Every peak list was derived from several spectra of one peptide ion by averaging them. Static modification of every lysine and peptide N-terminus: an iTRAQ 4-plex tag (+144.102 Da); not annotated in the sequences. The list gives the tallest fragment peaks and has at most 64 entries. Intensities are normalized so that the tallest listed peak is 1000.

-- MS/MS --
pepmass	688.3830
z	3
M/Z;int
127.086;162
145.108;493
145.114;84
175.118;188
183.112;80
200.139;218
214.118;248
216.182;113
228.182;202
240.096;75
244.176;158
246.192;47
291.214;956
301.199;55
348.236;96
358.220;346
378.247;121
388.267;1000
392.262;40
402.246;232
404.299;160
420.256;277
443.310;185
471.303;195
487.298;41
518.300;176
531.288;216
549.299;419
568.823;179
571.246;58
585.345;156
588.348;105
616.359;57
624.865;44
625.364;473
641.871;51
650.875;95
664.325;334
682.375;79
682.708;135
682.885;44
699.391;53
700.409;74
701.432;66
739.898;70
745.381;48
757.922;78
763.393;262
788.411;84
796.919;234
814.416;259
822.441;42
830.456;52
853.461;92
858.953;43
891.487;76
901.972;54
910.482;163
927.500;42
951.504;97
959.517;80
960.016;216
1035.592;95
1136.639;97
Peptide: VNINNDITKVDEEK [near certain]
Mods: only the fixed ones
Elemental formula: C80[13C]9H151N22[15N]3O30
Theoretical neutral mass: 2062.1272 Da
Matched intensity: 67%
Order not fixed by the main ion series: none
Ions assigned:
145.108 → intact tag
216.182 → a1
244.176 → b1
291.214 → y1
358.220 → b2
402.246 → y2-H2O
420.256 → y2
443.310 → a3
471.303 → b3
487.298 → int KVD
518.300 → y6^2+
531.288 → y3-H2O
549.299 → y3
568.823 → y7^2+
585.345 → b4
588.348 → int TKVD
616.359 → y8-H2O^2+
625.364 → y8^2+
641.871 → b9-H2O^2+
650.875 → b9^2+
664.325 → y4
682.375 → p-H2O^3+
682.708 → p-NH3^3+
699.391 → b5
700.409 → b10^2+
739.898 → y10^2+
745.381 → y5-H2O
757.922 → b11^2+
763.393 → y5
788.411 → y11-NH3^2+
796.919 → y11^2+
814.416 → b6
822.441 → b12^2+
853.461 → y12^2+
901.972 → y13-NH3^2+
910.482 → y13^2+
927.500 → b7
1035.592 → y6
1136.639 → y7

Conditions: The material is from Plasmodium falciparum. The experiment used HCD for fragmentation.